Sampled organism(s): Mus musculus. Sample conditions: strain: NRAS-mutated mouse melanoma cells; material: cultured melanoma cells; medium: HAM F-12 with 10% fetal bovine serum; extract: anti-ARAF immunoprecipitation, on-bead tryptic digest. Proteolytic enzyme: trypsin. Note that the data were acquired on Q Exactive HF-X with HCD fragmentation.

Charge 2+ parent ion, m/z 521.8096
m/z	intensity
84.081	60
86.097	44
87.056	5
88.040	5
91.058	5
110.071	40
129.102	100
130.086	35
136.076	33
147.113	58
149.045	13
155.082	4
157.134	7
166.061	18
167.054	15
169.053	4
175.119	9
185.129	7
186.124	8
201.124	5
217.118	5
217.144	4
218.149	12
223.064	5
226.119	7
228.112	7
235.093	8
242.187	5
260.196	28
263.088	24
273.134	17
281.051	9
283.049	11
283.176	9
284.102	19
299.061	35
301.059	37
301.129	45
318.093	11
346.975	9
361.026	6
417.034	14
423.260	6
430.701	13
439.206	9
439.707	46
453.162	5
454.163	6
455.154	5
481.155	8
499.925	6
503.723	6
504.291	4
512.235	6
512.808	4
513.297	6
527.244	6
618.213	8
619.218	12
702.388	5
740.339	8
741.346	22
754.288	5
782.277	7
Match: LARGSLVGGGR (65%)
Measured neutral mass: 1041.605 Da
Ion assignments: immonium L/I at 86.097, a2 at 157.134, y1 at 175.119, b2 at 185.129, prec-H2O++ at 512.808, prec-NH3++ at 513.297, y8 at 702.388